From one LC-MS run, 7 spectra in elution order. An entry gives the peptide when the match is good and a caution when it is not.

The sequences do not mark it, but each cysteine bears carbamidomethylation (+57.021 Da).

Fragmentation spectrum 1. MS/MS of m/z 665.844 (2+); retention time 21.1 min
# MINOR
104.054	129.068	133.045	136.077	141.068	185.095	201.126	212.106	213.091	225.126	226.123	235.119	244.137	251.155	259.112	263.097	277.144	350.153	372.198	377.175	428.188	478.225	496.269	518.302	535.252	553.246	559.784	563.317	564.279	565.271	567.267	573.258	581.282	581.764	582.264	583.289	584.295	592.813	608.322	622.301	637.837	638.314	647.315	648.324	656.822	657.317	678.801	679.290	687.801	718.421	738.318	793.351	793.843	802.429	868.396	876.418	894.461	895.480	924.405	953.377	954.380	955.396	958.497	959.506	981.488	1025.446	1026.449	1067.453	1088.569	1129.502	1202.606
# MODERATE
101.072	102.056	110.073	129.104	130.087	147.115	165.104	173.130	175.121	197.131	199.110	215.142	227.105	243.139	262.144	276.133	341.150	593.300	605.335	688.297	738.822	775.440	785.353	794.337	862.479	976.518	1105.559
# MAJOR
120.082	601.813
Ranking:
1. GAPENSGISTLER	99%
Modifications: none
Monoisotopic mass: 1329.6525 Da
Neutral mass: 1329.673 Da
Specificity: one end was not made by the enzyme
Fragment annotation:
175.121,y1
518.302,y4
605.335,y5
718.421,y6
775.440,y7
862.479,y8
976.518,y9
1105.559,y10
1202.606,y11
601.813,y11++
129.068,b2
226.123,b3
958.497,y9-H2O
959.506,y9-NH3
592.813,y11-H2O++
593.300,y11-NH3++
101.072,a2
341.150,internal-PEN
102.056,imm. E

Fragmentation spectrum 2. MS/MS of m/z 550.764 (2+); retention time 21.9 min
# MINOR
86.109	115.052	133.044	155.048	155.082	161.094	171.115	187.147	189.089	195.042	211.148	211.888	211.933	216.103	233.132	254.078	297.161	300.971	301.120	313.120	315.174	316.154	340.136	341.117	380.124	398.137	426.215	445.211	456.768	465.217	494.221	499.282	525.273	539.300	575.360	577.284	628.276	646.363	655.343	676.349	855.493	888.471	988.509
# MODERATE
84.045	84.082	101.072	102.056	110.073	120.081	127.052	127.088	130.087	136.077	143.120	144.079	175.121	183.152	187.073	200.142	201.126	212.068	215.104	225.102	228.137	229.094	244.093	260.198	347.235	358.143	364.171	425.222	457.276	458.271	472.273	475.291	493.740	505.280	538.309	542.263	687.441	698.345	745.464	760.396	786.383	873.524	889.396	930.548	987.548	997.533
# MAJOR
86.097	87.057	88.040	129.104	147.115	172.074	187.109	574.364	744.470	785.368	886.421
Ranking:
1. DVTSCISYR	50%
Neutral mass: 1099.513 Da
Fragment annotation:
175.121,y1
425.222,y3
538.309,y4
698.345,y5
785.368,y6
886.421,y7
215.104,b2
316.154,b3
88.040,a1
187.109,a2
86.097,imm. L/I
133.044,imm. C(cam)
136.077,imm. Y

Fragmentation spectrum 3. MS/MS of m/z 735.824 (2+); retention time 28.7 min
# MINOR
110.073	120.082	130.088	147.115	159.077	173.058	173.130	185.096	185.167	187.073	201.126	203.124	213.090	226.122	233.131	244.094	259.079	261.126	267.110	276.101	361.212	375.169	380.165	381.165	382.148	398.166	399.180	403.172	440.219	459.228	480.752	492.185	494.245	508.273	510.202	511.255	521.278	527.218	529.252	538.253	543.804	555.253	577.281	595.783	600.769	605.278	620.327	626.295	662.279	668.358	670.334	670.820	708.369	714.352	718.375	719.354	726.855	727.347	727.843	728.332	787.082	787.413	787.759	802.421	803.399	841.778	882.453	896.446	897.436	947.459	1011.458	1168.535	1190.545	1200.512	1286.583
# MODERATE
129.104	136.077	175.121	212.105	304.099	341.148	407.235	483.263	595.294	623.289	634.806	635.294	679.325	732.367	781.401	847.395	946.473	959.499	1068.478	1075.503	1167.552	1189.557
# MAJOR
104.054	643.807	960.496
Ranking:
1. DGMVGDDPYNPYK	99%
Modifications: none
Monoisotopic mass: 1469.6133 Da
Neutral mass: 1469.633 Da
Specificity: one end was not made by the enzyme
Fragment annotation:
147.115,y1
407.235,y3
521.278,y4
781.401,y6
1011.458,y8
1068.478,y9
1167.552,y10
173.058,b2
304.099,b3
403.172,b4
129.104,y1-H2O
130.088,y1-NH3
276.101,a3
375.169,internal-PYN
635.294,internal-PYNPY
104.054,imm. M
136.077,imm. Y

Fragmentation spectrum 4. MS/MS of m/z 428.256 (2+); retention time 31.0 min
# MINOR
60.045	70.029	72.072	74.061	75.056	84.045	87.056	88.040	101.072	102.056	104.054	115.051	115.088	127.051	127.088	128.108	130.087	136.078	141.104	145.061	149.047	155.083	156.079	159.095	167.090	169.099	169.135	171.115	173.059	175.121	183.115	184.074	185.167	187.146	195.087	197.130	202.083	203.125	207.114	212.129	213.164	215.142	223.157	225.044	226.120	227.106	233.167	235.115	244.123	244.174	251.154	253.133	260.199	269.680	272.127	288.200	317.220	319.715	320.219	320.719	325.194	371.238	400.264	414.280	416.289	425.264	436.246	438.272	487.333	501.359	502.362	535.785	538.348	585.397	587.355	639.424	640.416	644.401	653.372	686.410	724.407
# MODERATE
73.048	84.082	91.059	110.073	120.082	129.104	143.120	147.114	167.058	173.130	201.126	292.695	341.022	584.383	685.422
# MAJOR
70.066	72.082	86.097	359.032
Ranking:
1. SPSPLGGIK	50%
Neutral mass: 854.497 Da
Fragment annotation:
147.114,y1
260.199,y2
317.220,y3
487.333,y5
584.383,y6
292.695,y6++
272.127,b3
129.104,y1-H2O
130.087,y1-NH3
60.045,a1
70.066,imm. P
84.082,imm. K-NH3
86.097,imm. L/I

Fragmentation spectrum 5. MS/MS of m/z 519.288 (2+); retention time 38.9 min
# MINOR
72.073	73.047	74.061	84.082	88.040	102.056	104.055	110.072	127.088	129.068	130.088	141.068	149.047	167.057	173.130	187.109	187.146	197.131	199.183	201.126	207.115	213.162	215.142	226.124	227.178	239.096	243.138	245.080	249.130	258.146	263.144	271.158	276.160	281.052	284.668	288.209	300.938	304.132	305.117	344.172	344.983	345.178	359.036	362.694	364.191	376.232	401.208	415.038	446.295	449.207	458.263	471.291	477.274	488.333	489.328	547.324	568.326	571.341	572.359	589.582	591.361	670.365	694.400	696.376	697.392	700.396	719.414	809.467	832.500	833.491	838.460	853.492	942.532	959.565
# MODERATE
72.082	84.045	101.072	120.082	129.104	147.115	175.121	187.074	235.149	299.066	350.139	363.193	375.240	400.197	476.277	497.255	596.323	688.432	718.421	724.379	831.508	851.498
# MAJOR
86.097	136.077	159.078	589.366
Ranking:
1. DAYVLLSEK	99%
Modifications: none
Monoisotopic mass: 1036.5441 Da
Neutral mass: 1036.561 Da
Specificity: one end was not made by the enzyme
Fragment annotation:
147.115,y1
276.160,y2
363.193,y3
476.277,y4
589.366,y5
688.432,y6
851.498,y7
187.074,b2
350.139,b3
449.207,b4
129.104,y1-H2O
130.088,y1-NH3
258.146,y2-H2O
345.178,y3-H2O
458.263,y4-H2O
833.491,y7-H2O
88.040,a1
159.078,a2
173.130,internal-LS-CO
199.183,internal-LL-CO
201.126,internal-LS
213.162,internal-VL
227.178,internal-LL
235.149,internal-YV-CO
263.144,internal-YV
72.082,imm. V
84.045,imm. E-H2O
84.082,imm. K-NH3
86.097,imm. L/I
102.056,imm. E
136.077,imm. Y

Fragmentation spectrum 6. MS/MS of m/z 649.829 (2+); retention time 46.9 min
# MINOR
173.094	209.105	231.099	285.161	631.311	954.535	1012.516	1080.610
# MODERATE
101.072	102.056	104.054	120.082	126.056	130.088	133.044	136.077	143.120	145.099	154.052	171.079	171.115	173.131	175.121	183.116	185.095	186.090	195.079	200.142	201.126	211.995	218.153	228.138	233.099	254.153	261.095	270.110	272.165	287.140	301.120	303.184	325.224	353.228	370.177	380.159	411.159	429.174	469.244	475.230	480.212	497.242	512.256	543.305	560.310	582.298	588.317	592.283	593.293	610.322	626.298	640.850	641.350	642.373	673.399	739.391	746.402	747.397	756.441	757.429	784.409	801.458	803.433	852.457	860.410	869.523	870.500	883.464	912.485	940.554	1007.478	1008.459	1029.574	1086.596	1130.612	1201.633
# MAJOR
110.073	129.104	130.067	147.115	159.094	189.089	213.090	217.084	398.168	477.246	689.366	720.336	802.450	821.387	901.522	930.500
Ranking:
1. ETDTLINYMAK	90%
Modifications: none
Monoisotopic mass: 1297.6224 Da
Neutral mass: 1297.643 Da
Specificity: one end was not made by the enzyme
Fragment annotation:
147.115,y1
218.153,y2
512.256,y4
626.298,y5
739.391,y6
852.457,y7
231.099,b2
129.104,y1-H2O
130.088,y1-NH3
200.142,y2-H2O
201.126,y2-NH3
213.090,b2-H2O
102.056,a1
104.054,imm. M
136.077,imm. Y

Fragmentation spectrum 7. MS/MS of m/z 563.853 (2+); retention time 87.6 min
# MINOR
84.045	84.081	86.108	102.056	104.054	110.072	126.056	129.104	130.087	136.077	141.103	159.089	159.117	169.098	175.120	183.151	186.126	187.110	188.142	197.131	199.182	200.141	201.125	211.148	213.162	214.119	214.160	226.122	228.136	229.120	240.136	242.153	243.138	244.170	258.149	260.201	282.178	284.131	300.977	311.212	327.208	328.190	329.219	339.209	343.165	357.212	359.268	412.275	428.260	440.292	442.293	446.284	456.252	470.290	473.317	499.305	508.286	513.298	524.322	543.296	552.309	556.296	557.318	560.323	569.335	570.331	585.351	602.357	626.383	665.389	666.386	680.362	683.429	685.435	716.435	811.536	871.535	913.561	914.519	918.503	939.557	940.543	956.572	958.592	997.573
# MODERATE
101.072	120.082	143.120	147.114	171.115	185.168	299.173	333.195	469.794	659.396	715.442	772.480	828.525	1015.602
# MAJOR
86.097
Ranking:
1. GLQILENVIK	99%
Modifications: none
Monoisotopic mass: 1125.6758 Da
Neutral mass: 1125.691 Da
Specificity: one end was not made by the enzyme
Fragment annotation:
147.114,y1
260.201,y2
359.268,y3
473.317,y4
602.357,y5
715.442,y6
828.525,y7
956.572,y8
171.115,b2
299.173,b3
129.104,y1-H2O
130.087,y1-NH3
939.557,y8-NH3
469.794,y8-H2O++
470.290,y8-NH3++
143.120,a2
327.208,internal-NVI
343.165,internal-ENV
456.252,internal-LENV
84.045,imm. E-H2O
84.081,imm. K-NH3
86.097,imm. L/I
101.072,imm. Q
102.056,imm. E

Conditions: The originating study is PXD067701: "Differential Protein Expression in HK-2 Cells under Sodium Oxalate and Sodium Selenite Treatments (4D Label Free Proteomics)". The origin of the sample is Homo sapiens. Conditions of this sample: strain: HK-2; material: cells. Protease for the digest: trypsin. The measurements used Q Exactive as the mass spectrometer and HCD for fragmentation.